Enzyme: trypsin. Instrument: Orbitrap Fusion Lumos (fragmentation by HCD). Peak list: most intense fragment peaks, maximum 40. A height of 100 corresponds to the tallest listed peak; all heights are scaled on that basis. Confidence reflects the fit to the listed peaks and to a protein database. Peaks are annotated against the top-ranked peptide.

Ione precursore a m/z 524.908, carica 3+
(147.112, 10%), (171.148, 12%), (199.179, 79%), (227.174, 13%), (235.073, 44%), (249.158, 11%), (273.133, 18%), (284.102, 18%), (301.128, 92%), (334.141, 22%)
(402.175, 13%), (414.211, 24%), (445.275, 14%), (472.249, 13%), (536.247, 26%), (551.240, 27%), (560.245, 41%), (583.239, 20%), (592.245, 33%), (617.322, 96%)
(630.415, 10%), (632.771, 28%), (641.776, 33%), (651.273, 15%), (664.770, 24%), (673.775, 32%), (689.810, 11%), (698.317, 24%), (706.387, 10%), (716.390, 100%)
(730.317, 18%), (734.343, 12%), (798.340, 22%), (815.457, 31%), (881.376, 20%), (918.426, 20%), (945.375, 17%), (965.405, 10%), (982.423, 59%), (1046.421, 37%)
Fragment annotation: y1 = 147.112 | y4 = 536.247 | y5 = 651.273 | y6 = 798.340 | y7 = 945.375 | y8 = 1046.421 | y9²⁺ = 592.245 | y10²⁺ = 673.775 | y11²⁺ = 730.317 | b2 = 227.174 | y4-CH4SO = 472.249 | y6-CH4SO = 734.343 | y7-CH4SO = 881.376 | y8-CH4SO = 982.423 | y9-CH4SO²⁺ = 560.245 | y9-H2O²⁺ = 583.239 | y10-CH4SO²⁺ = 641.776 | y10-H2O²⁺ = 664.770 | y11-CH4SO²⁺ = 698.317 | a2 = 199.179 | int(YHT) = 402.175 | int(IYH) = 414.211
Peptide: IIYHTM(ox)FDNM(ox)QK
ID confidence: 0.99
PTMs: oxidation on M6 and oxidation on M10 | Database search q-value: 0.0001